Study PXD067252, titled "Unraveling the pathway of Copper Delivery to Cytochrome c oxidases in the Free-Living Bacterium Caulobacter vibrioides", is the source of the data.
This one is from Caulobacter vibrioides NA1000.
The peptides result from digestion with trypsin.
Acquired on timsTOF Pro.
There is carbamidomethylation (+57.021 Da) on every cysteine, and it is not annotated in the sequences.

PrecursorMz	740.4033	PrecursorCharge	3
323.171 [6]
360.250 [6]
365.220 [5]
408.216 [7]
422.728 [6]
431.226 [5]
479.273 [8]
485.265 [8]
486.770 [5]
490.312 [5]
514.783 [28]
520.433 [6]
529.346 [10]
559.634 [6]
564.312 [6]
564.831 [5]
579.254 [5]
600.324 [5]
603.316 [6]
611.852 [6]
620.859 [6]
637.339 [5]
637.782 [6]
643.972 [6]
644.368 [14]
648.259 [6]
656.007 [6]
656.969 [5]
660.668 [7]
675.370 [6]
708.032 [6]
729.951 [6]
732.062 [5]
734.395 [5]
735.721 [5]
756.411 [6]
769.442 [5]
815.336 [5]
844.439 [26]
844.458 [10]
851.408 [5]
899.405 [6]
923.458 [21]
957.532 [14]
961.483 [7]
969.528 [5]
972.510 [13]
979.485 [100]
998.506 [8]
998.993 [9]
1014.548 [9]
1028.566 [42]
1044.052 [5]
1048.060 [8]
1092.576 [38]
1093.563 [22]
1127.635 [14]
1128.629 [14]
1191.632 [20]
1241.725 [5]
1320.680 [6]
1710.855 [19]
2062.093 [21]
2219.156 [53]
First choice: TGLSKDELIAVIGDYDGIAIR (90%)
Modifications: none | Monoisotopic mass: 2218.1845 Da | Precursor mass error: +1.6 ppm | Taxon: Caulobacter vibrioides
Fragment ions: 979.485 -> y9; 1028.566 -> b10; 1092.576 -> y10; 514.783 -> b10^2+; 844.439 -> b8; 1191.632 -> y11; 957.532 -> b9; 644.368 -> y6; 1127.635 -> b11; 529.346 -> y5; 1014.548 -> b20-NH3^2+; 479.273 -> b9^2+; 961.483 -> y9-H2O; 564.312 -> b11^2+; 611.852 -> b12-H2O^2+; 422.728 -> b8^2+; 620.859 -> b12^2+; 734.395 -> precursor-H2O^3+